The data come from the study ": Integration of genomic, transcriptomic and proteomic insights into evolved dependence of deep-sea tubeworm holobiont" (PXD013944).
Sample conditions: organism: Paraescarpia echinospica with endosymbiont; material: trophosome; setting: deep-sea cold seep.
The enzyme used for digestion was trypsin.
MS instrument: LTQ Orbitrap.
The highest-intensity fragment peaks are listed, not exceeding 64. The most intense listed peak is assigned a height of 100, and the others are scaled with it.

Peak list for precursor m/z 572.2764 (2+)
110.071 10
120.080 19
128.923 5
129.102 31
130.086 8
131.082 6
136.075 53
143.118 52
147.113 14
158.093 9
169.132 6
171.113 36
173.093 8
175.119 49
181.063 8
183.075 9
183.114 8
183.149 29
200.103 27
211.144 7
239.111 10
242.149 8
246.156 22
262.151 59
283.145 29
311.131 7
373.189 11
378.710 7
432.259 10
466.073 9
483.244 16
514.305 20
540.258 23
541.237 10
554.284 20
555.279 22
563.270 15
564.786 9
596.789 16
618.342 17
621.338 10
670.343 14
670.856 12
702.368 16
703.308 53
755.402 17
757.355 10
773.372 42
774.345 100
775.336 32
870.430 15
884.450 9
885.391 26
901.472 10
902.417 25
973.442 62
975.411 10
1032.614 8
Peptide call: AVAQAYYDSR
Confidence: 0.99
Alternatives: none
Modifications: none | Chemical formula: C50H74N14O17 | Calculated mass: 1142.5356 Da | Explained intensity: 43% | Bonds covered: 6 of 9 | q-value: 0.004
Fragment annotation:
| m/z | ion |
|---|---|
| 136.075 | immonium Y |
| 143.118 | a2 |
| 158.093 | y1-NH3 |
| 171.113 | b2 |
| 175.119 | y1 |
| 200.103 | int AQ |
| 242.149 | b3 |
| 262.151 | y2 |
| 563.270 | prec-H2O++ |
| 703.308 | y5 |
| 774.345 | y6 |
| 973.442 | y8 |